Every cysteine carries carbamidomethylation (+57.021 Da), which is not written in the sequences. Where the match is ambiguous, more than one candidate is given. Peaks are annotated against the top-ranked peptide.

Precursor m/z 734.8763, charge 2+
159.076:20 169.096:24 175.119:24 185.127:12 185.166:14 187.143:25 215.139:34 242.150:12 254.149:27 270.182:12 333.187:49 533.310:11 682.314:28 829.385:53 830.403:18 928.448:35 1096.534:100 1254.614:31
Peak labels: 159.076 int TG, 169.096 int PA, 175.119 y1, 187.143 a2, 215.139 b2, 254.149 b3-H2O, 333.187 y3, 682.314 y6, 829.385 y7, 928.448 y8, 1096.534 y10, 1254.614 y12
Possible identities:
  ITGTPAVFFSDGTR (prob. 99%)
Mods: none
Formula: C66H101N17O21
Calculated monoisotopic mass: 1467.7358 Da
Precursor error: +1.5 ppm
Explained intensity: 85%
Source protein: Thiol:disulfide interchange protein (dsbC, Q1LIG4)
Position in protein: 220-233
Species: Cupriavidus metallidurans
Measured neutral mass: 1467.738 Da
Specificity: one end was not made by the enzyme
Order taken from the database: I1-T2, G3-T4, P5-A6, F9-D11, G12-T13

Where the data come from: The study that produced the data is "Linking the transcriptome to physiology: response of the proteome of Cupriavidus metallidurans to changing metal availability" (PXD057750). The sample originates from Cupriavidus metallidurans CH34. Sample conditions: medium: Tris-buffered mineral salt medium with sodium gluconate. Enzyme: trypsin. The instrument was Orbitrap Exploris 480, and the fragmentation method was HCD.